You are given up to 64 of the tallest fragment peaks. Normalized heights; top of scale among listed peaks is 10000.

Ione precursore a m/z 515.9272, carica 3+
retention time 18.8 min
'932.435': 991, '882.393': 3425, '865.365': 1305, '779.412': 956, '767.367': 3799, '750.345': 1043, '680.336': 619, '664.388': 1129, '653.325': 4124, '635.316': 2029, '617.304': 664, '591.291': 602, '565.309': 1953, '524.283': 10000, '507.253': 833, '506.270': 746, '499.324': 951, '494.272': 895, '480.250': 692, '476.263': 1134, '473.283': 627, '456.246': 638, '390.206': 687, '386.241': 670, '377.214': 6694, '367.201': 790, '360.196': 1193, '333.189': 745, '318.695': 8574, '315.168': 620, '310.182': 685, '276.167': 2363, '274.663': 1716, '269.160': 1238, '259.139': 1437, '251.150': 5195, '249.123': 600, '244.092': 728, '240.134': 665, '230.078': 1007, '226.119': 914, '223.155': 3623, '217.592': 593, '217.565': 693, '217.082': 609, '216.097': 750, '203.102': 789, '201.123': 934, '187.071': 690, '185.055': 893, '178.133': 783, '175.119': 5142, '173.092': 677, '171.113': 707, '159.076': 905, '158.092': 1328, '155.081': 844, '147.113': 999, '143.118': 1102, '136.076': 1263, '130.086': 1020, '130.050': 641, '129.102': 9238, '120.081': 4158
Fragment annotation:
* 175.119 = y1
* 276.167 = y2
* 377.214 = y3
* 524.283 = y4
* 653.325 = y5
* 767.367 = y6
* 882.393 = y7
* 251.150 = b2
* 494.272 = b4
* 565.309 = b5
* 779.412 = b7
* 390.206 = b7²⁺
* 158.092 = y1-NH3
* 259.139 = y2-NH3
* 506.270 = y4-H2O
* 507.253 = y4-NH3
* 635.316 = y5-H2O
* 750.345 = y6-NH3
* 865.365 = y7-NH3
* 476.263 = b4-H2O
* 223.155 = a2
* 143.118 = AV-CO internal
* 159.076 = DA-CO internal
* 171.113 = AV internal
* 187.071 = DA internal
* 203.102 = TT internal
* 216.097 = NE-CO internal
* 230.078 = DN internal
* 244.092 = NE internal
* 249.123 = FT internal
* 315.168 = KDA internal
* 120.081 = imm. F
Top hit: HLKDAVDNEFTTR 99%
Mods: none
Calculated mass: 1544.7583 Da
Mass error: +0.9 ppm
Intensity explained: 62%
Bond coverage: 10 of 12
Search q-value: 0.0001
Protein match: 40S ribosomal protein S4 (AA0117_g1946, A0A177E256)
Observed mass: 1544.760 Da
Residues whose order the peaks leave open: H1-L2, K3-D4

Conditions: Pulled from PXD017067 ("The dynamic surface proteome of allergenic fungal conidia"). Digestion enzyme: trypsin. Source instrument: Q Exactive.